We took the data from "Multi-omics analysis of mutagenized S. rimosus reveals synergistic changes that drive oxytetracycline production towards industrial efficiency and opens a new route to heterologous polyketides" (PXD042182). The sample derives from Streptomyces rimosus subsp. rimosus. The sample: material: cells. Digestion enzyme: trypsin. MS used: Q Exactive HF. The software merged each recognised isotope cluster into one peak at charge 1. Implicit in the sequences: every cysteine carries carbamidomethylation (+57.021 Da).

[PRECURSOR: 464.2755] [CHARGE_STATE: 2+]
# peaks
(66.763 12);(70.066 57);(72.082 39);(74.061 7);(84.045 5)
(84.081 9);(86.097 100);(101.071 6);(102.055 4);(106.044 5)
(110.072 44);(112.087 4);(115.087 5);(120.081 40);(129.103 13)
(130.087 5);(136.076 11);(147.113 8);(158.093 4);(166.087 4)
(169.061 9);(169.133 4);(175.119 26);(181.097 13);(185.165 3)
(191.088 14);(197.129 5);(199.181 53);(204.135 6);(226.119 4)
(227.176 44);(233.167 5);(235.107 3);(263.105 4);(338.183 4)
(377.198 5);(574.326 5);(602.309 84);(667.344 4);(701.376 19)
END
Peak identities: y1 +R at 175.119, y3 +AM at 377.198, y5 +PQ at 602.309, y6 +V at 701.376, b2 +II at 227.176, y1-NH3 at 158.093, a2 at 199.181, internal VP-CO at 169.133, internal VP at 197.129, internal PQ at 226.119, imm(P) at 70.066, imm(V) at 72.082, imm(Q-NH3) at 84.045, imm(L/I) at 86.097, imm(Q) at 101.071, imm(R-NH3) at 112.087
Top candidate: IIVPQAMR (fairly high)
Mods: none
Formula: C41H74N12O10S
Calculated mass: 926.5372 Da
Precursor mass error: -0.8 ppm
Explained intensity: 66%
Cleavages seen: 4 of 7
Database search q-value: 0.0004
Protein's organism: Streptomyces rimosus
Measured neutral mass: 926.536 Da
Stretches of unproven order: P4-Q5, A6-M7